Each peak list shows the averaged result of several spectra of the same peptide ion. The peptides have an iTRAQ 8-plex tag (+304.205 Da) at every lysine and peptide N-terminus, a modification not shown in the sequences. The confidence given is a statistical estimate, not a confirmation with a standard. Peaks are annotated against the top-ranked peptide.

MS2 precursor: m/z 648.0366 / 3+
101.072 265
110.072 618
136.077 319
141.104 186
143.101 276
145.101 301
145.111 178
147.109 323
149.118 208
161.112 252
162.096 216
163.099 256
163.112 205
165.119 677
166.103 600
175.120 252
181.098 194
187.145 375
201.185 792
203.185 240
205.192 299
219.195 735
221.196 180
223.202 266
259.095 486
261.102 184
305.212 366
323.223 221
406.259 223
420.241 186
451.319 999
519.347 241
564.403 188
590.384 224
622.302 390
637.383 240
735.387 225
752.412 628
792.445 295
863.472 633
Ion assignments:
451.319 → y1
637.383 → y3
752.412 → y4
406.259 → b1
519.347 → b2
590.384 → b3
792.445 → b5
863.472 → b6
735.387 → y4-NH3
305.212 → cleaved tag
Proposed peptide: TIASN[Deamidated]AITIN[Deamidated]GEK
Estimated probability: 0.99
Modifications: deamidation on N5 and deamidation on N10
Chemical formula: C70[13C]14H144N20[15N]2O29
Calculated mass: 1941.0880 Da
Matched intensity: 29%
Organism: Escherichia coli

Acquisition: The biological material was derived from Escherichia coli. The data were collected using HCD fragmentation.